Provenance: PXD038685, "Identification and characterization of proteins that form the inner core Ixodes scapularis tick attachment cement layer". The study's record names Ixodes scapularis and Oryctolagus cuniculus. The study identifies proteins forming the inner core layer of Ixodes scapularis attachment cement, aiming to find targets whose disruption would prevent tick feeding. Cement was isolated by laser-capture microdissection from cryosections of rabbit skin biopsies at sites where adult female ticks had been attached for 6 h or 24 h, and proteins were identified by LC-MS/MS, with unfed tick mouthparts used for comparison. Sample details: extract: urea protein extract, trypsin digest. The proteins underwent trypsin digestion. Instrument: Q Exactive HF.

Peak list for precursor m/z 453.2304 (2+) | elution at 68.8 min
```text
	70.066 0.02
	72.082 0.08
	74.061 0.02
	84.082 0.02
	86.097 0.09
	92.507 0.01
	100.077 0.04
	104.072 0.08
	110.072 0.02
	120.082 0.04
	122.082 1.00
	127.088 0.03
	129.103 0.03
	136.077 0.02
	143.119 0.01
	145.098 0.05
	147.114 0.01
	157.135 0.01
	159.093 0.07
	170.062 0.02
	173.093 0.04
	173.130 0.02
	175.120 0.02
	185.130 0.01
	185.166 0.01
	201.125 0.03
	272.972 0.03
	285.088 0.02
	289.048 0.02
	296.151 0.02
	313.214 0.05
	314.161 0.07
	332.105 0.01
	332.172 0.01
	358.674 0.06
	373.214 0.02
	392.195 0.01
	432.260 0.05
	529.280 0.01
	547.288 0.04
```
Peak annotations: 74.061 (Imm-T) | 86.097 (Imm-L/I) | 145.098 (a2) | 159.093 (Imm-W) | 173.093 (b2) | 175.120 (y1) | 358.674 (y6-NH3^2+) | 432.260 (y4) | 529.280 (y5-H2O) | 547.288 (y5)
Proposed peptide: ATWDSLGR (confidence 98%)
Modifications: none
Calculated mass: 904.4403 Da
Share of listed intensity explained: 20%
Bonds covered: 4 of 7
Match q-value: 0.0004
Measured neutral mass: 904.446 Da
Stretches of unproven order: A1-T2, S5-G7